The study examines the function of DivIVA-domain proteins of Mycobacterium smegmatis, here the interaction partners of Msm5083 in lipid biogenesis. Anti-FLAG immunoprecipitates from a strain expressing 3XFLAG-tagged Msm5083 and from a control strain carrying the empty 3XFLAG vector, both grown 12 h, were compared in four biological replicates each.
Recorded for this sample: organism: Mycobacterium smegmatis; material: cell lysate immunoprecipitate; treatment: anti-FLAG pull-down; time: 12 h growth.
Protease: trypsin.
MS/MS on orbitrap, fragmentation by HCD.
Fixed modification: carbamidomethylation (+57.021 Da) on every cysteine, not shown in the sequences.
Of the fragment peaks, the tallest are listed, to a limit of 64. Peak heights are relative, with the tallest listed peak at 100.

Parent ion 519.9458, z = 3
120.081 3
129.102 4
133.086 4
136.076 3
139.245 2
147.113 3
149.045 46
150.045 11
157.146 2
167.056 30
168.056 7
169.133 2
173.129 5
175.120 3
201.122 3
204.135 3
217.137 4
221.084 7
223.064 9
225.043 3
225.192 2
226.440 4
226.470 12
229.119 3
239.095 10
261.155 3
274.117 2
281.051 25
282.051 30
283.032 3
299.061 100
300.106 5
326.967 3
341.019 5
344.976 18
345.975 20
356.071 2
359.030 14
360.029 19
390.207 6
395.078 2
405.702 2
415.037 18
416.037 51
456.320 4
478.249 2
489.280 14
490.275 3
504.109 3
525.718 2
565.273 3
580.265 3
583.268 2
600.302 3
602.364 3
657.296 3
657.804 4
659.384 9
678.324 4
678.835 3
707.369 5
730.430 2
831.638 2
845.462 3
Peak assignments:
  175.120 y1
  390.207 y3
  489.280 y4
  602.364 y5
  659.384 y6
  730.430 y7
  845.462 y8
  600.302 b6
  583.268 b6-NH3
Putative peptide: QAESALLDAGIVTNR
Match confidence: 90%
Modified residues: none; Theoretical neutral mass: 1556.8158 Da; Precursor error: -0.2 ppm; Explained intensity: 7%; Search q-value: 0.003; Neutral mass: 1556.816 Da; Order taken from the database: Q1-L6, T13-N14